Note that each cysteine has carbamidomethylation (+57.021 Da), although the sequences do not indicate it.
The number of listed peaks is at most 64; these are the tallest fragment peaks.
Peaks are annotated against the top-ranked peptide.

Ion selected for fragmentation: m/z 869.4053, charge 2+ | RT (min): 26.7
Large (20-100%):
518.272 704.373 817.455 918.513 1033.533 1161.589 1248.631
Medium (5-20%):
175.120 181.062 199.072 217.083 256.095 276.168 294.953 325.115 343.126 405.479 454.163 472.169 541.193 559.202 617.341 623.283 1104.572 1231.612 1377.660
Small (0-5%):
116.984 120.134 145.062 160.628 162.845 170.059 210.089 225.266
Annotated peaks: 145.062 (internal SG) | 175.120 (y(1)) | 199.072 (b(2)-H2O) | 217.083 (b(2)) | 256.095 (b(3)-H2O) | 276.168 (y(2)) | 343.126 (b(4)-H2O) | 472.169 (b(5)-H2O) | 518.272 (y(4)) | 559.202 (b(6)-H2O) | 617.341 (y(5)) | 704.373 (y(6)) | 817.455 (y(7)) | 918.513 (y(8)) | 1033.533 (y(9)) | 1104.572 (y(10)) | 1161.589 (y(11)) | 1248.631 (y(12)) | 1377.660 (y(13))
Sequence: ESGSESGADTISVNQTR - 99%
PTMs: none
Calculated monoisotopic mass: 1736.7813 Da
Intensity explained: 85%
Cleavages seen: 13 of 16
Protein's organism: Homo sapiens
Precursor neutral mass: 1736.796 Da

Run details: The biological source of the sample is Homo sapiens. MS2 fragmentation method: HCD.